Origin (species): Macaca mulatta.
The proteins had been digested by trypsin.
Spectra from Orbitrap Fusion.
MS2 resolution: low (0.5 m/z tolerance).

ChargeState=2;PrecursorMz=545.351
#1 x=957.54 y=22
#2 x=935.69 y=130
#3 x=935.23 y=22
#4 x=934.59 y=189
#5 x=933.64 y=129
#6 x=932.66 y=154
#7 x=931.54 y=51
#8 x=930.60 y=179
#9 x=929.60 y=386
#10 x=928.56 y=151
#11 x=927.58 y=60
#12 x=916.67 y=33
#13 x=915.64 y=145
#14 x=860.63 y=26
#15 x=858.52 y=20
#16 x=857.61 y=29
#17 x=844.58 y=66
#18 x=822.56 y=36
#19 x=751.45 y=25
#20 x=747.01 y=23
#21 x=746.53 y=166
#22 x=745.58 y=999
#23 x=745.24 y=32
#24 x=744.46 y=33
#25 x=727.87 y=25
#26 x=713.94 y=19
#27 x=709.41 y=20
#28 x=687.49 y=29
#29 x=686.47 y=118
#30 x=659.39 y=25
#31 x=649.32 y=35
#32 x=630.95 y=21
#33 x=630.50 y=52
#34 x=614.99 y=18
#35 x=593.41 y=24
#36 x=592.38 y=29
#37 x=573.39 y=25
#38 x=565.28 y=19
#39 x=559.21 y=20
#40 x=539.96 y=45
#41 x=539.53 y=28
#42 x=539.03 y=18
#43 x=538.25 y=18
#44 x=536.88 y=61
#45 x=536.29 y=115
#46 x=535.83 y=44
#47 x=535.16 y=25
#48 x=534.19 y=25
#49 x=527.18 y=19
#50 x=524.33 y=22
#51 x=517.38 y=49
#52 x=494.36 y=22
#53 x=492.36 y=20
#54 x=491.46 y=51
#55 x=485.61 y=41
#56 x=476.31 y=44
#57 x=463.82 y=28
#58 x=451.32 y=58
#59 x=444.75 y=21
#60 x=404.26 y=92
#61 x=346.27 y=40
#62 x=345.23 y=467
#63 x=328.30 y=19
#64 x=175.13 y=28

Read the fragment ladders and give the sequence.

The precursor ion at m/z 545.351 carries charge 2+, so its neutral mass is 1088.687 Da.

y series | from C-terminus | start H2O + H+ (19.018):
y1 175.13: +156.11 = R
y3 345.23: +170.10 = a gap (could be A + V, or G + L/I, in either order)
y5 573.39: +228.16 = a gap (could be D + L/I, or E + V, or M + P, or N + N, in either order)
y6 686.47: +113.08 = L/I
Last y -> MH+ (whole peptide): 403.22 = V with the terminal +304.21

The b-ion series, read from the N-terminus, with a start of 1.007 (one proton):
b1 404.26: +403.25 = V with the terminal +304.21
b2 517.38: +113.12 = L/I
b3 630.50: +113.12 = L/I
b4 745.58: +115.08 = D
b5 844.58: +99.00 = V
b6 915.64: +71.06 = A
Last b -> MH+ - H2O (whole peptide): 156.04 = R

The peptide in the match is (tmtpro)-VLLDVAR, at 1088.688 Da by calculation. Telling L from I takes more than these masses.

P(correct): 99%
Assignments:
175.13: y1
345.23: y3
404.26: b1
517.38: b2
536.29: precursor-18(2+)
573.39: y5
630.50: b3
686.47: y6
687.49: y6 13C
745.58: b4
746.53: b4 13C
844.58: b5
915.64: b6
916.67: b6 13C